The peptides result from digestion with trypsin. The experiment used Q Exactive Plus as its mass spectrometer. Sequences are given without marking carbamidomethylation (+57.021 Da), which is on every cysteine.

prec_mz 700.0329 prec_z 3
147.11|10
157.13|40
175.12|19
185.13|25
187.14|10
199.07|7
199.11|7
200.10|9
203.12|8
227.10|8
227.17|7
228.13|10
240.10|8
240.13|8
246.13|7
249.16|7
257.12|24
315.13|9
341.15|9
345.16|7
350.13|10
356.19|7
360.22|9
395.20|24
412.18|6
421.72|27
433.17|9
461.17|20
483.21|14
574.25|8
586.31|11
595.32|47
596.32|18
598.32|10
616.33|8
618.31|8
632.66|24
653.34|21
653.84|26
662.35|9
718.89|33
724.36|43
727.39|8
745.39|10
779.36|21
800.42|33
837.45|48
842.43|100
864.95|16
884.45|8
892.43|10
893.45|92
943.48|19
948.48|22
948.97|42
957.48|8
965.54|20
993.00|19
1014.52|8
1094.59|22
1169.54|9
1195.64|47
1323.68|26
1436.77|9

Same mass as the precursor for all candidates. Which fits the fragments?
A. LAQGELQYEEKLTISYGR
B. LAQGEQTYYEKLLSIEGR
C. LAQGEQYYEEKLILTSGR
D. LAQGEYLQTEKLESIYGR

(D)

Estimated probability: 99%
Peaks accounted for:
a2: 157.13
y1: 175.12
b2: 185.13
internal AQ: 200.10
internal AQG: 257.12
internal QGE: 315.13
internal GEY: 350.13
y3: 395.20
y5: 595.32
y10 2+: 598.32
y11-H2O 2+: 653.34
y11-NH3 2+: 653.84
y11 2+: 662.35
y12 2+: 718.89
y6: 724.36
y13 2+: 800.42
y7: 837.45
y14 2+: 864.95
y15-H2O 2+: 884.45
y15 2+: 893.45
y16-H2O 2+: 948.48
y16-NH3 2+: 948.97
y16 2+: 957.48
y8: 965.54
y17 2+: 993.00
y9: 1094.59
y10: 1195.64
y11: 1323.68
y12: 1436.77